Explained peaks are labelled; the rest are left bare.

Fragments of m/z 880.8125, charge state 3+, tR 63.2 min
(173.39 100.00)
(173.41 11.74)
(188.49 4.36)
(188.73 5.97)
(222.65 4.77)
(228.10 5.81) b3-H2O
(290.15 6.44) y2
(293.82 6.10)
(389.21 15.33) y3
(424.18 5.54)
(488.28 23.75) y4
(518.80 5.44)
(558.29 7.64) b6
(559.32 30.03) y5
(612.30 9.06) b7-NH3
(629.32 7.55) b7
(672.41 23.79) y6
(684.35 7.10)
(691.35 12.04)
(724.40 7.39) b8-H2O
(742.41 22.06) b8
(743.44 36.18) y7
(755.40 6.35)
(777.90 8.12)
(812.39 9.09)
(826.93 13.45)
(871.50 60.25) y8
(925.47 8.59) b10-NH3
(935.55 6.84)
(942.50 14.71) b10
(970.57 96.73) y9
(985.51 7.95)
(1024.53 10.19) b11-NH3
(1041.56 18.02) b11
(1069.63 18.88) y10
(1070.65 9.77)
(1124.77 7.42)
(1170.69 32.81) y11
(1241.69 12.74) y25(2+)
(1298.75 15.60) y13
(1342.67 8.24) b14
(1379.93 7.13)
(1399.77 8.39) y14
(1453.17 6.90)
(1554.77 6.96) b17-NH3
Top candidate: GTSLQAAIEAVEATGATVVQALAVVDR
Est. probability: 0.99
PTMs: none
Chemical formula: C113H194N32O40
Calculated monoisotopic mass: 2639.4130 Da
Precursor error: +1.0 ppm
Intensity explained: 67%
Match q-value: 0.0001
Taxon: Ferrimicrobium acidiphilum
Neutral mass: 2639.416 Da
Residues the ladder does not order: G1-T2, S3-A6, E9-A10, E12-A13, G15-A16, D26-R27

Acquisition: Taxonomy: Ferrimicrobium acidiphilum DSM 19497. Sample details: run type: fraction series; strain: DSM 19497; material: cells; fraction: basic reverse phase fraction 06. Protease used: trypsin. Setup: Orbitrap Fusion, HCD.